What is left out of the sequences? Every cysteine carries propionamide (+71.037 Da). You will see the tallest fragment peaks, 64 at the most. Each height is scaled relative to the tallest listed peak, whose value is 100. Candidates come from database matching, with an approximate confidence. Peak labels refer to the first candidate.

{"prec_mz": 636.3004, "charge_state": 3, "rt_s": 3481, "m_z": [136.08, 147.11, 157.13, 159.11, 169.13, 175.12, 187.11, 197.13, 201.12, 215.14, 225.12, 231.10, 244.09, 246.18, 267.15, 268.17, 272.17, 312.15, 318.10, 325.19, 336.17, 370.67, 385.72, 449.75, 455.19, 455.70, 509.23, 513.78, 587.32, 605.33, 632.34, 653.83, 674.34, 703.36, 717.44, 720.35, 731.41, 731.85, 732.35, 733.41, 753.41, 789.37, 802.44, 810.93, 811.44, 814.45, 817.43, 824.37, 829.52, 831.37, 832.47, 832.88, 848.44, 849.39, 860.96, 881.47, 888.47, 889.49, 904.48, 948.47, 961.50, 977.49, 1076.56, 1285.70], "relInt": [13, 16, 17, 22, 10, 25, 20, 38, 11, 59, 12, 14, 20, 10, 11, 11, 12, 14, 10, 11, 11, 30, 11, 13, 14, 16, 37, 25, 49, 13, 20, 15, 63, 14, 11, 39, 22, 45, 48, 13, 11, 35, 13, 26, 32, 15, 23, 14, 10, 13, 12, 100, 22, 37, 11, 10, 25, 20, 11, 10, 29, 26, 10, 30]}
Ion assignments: y1 = 175.12, a2 = 215.14, b2-H2O = 225.12, y2 = 272.17, b3-H2O = 312.15, internal-SDD = 318.10, y6++ = 385.72, y7++ = 449.75, y8++ = 513.78, y9++ = 587.32, y10++ = 674.34, y11++ = 731.85, y11++ 13C = 732.35, y6-NH3 = 753.41, y12++ = 789.37, y13-NH3++ = 824.37, y13++ = 832.88, y7-NH3 = 881.47
Putative IDs:
- ELSDDCFQQWGVRPR: 0.99
PTMs: only the fixed ones | Calculated monoisotopic mass: 1905.8792 Da | Mass error: +0.1 ppm | Cleavages seen: 10 of 14 | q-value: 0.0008 | Protein: Lysosomal Pro-X carboxypeptidase (PRCP, P42785) | Location: 389-403 | Species: Homo sapiens | Observed mass: 1905.879 Da

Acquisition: The sample comes from Homo sapiens. Brain homogenised, sarkosyl-insoluble fraction isolated, FASP digestion with trypsin, C18 desalting; nanoLC (120 min gradient, C18) on Q Exactive, label-free DDA with HCD. Sample conditions: material: brain tissue, Brodmann area 39; extract: sarkosyl-insoluble fraction; clinical group: Pick's disease. Protease for the digest: trypsin. Recorded with HCD fragmentation (instrument: Q Exactive HF).